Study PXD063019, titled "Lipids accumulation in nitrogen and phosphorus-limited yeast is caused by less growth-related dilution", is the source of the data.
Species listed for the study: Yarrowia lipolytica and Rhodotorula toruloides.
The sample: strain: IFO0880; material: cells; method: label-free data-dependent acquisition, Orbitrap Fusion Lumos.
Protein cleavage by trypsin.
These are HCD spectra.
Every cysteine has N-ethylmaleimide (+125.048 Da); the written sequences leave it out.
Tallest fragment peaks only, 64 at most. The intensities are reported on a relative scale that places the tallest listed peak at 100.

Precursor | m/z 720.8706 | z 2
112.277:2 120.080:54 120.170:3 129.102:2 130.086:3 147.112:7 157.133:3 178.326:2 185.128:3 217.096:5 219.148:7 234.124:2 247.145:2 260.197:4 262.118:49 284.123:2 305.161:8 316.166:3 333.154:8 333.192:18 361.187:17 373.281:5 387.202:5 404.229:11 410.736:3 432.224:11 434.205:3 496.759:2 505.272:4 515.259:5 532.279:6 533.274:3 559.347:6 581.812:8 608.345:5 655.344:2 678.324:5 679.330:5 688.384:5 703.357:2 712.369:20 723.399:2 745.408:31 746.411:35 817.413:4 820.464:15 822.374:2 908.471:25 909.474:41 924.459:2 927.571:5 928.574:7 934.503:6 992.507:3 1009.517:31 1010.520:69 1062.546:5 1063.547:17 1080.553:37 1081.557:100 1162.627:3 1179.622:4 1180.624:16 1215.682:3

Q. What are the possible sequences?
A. GGFVATYGEGELLK 0.99

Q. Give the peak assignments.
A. imm(F) (120.080) | y1-H2O (129.102) | y1-NH3 (130.086) | y1 (147.112) | internal FV-CO (219.148) | a3 (234.124) | internal FV (247.145) | y2 (260.197) | b3 (262.118) | a4 (333.192) | b4 (361.187) | y3 (373.281) | a5 (404.229) | b5 (432.224) | b6-H2O (515.259) | b6 (533.274) | y5 (559.347) | y12-NH3++ (655.344) | b7-H2O (678.324) | y6 (688.384) | y7 (745.408) | y8 (908.471) | y9 (1009.517) | y10-H2O (1062.546) | y10 (1080.553) | y11 (1179.622)
Looks chimeric with: LAMDVTSDDPALNPPHTLGAK, charge 3, m/z 721.69; its peaks: b2 (185.128) | b3 (316.166) | y8 (820.464) | y9 (934.503) | y12 (1215.682)